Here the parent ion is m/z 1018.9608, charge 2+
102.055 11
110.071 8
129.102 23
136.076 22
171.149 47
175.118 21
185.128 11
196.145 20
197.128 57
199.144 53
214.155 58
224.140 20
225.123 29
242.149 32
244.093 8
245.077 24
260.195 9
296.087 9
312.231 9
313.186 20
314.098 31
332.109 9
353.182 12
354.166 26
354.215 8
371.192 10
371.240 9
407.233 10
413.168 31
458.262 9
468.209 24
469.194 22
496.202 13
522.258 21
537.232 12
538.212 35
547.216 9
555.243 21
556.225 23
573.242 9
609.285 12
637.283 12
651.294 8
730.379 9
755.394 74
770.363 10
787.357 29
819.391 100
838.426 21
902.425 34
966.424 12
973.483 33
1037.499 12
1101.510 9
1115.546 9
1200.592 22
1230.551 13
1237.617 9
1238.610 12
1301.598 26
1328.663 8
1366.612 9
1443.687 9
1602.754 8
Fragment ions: y2 +IK 260.195; y3 +M[+15.9949] 407.233; y4 +D 522.258; y5 +E 651.294; y7 +PA 819.391; y8 +M[+15.9949] 966.424; b2 +QL 242.149; b3 +E 371.192; b5 +DS 573.242; y1-H2O 129.102; y4-CH4SO 458.262; y7-CH4SO 755.394; y8-CH4SO 902.425; y12-CH4SO 1301.598; b2-H2O 224.140; b2-NH3 225.123; b3-H2O 353.182; b3-NH3 354.166; b4-H2O 468.209; b4-NH3 469.194; b5-H2O 555.243; b5-NH3 556.225; a2 214.155; internal EDS-H2O 314.098; internal EDS 332.109; internal PAED 413.168; imm E 102.055
Suggested sequence: QLEDSVADNVM[+15.9949]PAEDM[+15.9949]IK (almost certain, 99%)
Calculated mass: 2035.9078 Da | Mass error: -0.4 ppm | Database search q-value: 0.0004 | Organism: Phaeodactylum tricornutum | Precursor neutral mass: 2035.907 Da

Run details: Biological source: Phaeodactylum tricornutum. Sample details: strain: Pt1 CCMP2561; material: cells; time: 7 days. Proteins were digested with trypsin. Instrument and fragmentation method: Q Exactive HF, HCD.